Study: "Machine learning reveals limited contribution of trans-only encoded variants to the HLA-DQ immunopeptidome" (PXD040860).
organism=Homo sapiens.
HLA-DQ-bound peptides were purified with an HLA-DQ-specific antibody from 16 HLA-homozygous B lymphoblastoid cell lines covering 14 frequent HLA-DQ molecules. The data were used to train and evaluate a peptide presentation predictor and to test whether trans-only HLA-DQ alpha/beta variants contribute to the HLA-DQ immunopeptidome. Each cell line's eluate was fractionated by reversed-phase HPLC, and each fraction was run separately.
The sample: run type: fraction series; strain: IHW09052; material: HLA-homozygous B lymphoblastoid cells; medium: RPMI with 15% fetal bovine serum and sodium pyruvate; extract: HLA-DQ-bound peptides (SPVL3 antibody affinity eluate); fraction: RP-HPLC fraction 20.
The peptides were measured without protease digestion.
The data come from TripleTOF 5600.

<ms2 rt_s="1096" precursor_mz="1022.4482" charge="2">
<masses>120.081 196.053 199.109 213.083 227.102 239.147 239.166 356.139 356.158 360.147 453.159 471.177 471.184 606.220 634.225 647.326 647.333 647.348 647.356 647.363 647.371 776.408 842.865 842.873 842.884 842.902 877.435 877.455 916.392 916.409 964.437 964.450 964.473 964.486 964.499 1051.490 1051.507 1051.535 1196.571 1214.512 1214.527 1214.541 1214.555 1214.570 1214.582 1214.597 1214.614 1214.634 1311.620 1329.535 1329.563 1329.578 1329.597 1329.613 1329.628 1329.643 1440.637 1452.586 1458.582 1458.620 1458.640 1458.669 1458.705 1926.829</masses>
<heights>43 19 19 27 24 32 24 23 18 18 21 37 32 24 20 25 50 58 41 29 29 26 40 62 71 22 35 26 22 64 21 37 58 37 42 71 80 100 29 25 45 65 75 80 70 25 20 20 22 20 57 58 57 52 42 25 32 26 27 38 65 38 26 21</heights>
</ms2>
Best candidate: DPFPEEDYSSTEGSGGRIT
Confidence in the match: secure
Monoisotopic mass: 2042.8705 Da
Bonds covered: 9 of 18
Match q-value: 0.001
From protein: Interferon alpha/beta receptor 2 (IFNAR2, P48551)
Residues: 404-422
Order not shown by the fragments: D1-P2, P4-E5, T11-E12, G13-T19
Assigned peaks:
F immonium: 120.081
PEED internal: 471.177
y7: 647.348
y16^2: 842.865
y9: 877.435
y17^2: 916.409
y10: 964.473
y11: 1051.507
y12-H2O: 1196.571
y12: 1214.570
y13: 1329.597
y14-H2O: 1440.637
y14: 1458.640